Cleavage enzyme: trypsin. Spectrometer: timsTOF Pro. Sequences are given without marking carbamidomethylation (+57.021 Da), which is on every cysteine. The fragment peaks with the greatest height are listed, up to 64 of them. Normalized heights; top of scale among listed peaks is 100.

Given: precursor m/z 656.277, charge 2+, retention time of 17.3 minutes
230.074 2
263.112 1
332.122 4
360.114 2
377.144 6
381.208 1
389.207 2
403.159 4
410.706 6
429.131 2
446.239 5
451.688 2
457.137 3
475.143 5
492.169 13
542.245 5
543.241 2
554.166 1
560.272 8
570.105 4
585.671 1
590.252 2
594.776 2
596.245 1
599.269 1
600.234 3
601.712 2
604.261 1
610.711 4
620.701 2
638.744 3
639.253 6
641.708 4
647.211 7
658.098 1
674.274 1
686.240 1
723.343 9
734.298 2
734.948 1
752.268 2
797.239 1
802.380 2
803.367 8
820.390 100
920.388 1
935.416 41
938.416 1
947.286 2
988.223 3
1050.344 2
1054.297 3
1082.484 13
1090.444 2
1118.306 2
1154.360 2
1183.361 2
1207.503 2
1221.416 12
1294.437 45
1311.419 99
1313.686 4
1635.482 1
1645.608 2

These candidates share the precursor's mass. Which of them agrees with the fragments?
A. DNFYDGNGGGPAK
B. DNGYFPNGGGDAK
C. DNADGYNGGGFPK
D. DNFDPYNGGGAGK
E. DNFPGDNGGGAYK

D
b and y ions that find a matching peak: 4 for A, 2 for B, 2 for C, 11 for D and 5 for E.

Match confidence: 99%
Matched peaks: b2+ = 230.074; b3-NH3+ = 360.114; b3+ = 377.144; y5+ = 389.207; y9++ = 410.706; y6+ = 446.239; b4-NH3+ = 475.143; b4+ = 492.169; y7-NH3+ = 543.241; y7+ = 560.272; y12-NH3++ = 590.252; y8+ = 723.343; y9-NH3+ = 803.367; y9+ = 820.390; y10+ = 935.416; y11+ = 1082.484; b11-H2O+ = 1090.444